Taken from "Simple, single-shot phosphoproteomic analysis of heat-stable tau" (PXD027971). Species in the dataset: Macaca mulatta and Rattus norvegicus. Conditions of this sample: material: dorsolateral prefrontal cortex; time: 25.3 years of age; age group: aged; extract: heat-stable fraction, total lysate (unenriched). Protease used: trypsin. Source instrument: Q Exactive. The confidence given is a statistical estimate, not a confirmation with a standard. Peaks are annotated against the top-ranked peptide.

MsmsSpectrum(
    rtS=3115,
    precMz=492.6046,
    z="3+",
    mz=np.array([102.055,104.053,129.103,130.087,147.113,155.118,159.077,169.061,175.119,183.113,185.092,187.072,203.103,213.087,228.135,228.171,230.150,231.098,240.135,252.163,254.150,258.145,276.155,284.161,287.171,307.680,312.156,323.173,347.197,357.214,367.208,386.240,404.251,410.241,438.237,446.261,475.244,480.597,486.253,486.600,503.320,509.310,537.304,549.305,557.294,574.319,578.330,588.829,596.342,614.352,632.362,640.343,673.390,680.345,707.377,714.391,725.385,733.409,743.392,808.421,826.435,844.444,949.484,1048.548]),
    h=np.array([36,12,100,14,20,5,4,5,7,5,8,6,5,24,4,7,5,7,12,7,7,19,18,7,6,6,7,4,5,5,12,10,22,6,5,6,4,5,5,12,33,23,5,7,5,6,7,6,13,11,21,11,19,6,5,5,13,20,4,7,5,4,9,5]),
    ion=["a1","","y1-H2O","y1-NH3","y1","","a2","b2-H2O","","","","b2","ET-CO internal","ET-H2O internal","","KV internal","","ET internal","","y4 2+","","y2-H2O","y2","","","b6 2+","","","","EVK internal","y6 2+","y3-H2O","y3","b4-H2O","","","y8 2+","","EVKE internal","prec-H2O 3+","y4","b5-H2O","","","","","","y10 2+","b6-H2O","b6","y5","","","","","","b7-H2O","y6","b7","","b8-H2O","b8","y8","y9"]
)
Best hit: EGIKVSETEVKEK (99%)
PTMs: none
Calculated mass: 1474.7879 Da
Precursor error: +2.8 ppm
Cleavages seen: 11 of 12
Precursor neutral mass: 1474.792 Da
Stretches of unproven order: E1-G2